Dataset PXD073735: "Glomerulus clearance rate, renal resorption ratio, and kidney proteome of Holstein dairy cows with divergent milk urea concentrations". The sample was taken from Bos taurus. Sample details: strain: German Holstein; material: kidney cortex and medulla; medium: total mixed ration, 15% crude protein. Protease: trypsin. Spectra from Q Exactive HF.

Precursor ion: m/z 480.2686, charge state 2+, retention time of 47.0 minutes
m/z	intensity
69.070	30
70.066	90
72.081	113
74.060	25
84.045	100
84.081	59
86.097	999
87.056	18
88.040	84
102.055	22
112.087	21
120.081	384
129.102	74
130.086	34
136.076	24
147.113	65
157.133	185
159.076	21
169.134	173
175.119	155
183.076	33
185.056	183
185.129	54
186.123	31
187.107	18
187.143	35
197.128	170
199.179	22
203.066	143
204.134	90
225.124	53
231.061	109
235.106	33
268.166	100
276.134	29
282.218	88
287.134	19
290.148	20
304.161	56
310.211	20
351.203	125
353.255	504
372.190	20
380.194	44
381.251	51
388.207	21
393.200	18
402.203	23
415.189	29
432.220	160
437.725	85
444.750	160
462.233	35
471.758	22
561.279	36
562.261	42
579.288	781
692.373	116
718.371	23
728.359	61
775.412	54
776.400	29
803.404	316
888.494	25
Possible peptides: {"AIT(-18.01)IFQER": "good"}
Modifications: dehydration on T3; Elemental formula: C44H70N12O12; Calculated mass: 958.5236 Da; Share of listed intensity explained: 67%; Bonds covered: 7 of 7; Observed mass: 958.523 Da
Peak identities:
- 84.05: immonium E-H2O
- 86.10: immonium L/I
- 102.06: immonium E
- 112.09: immonium R-NH3
- 120.08: immonium F
- 157.13: a_2
- 169.13: internal-IT(-18.01)-CO
- 175.12: y_1
- 185.13: b_2
- 197.13: internal-IT(-18.01)
- 268.17: b_3
- 276.13: internal-FQ
- 287.13: y_2-NH3
- 290.15: y_4++
- 304.16: y_2
- 310.21: internal-IT(-18.01)I
- 353.26: a_4
- 381.25: b_4
- 388.21: y_6++
- 415.19: y_3-NH3
- 432.22: y_3
- 444.75: y_7++
- 471.76: parent-NH3++
- 561.28: y_4-H2O
- 562.26: y_4-NH3
- 579.29: y_4
- 692.37: y_5
- 775.41: y_6
- 888.49: y_7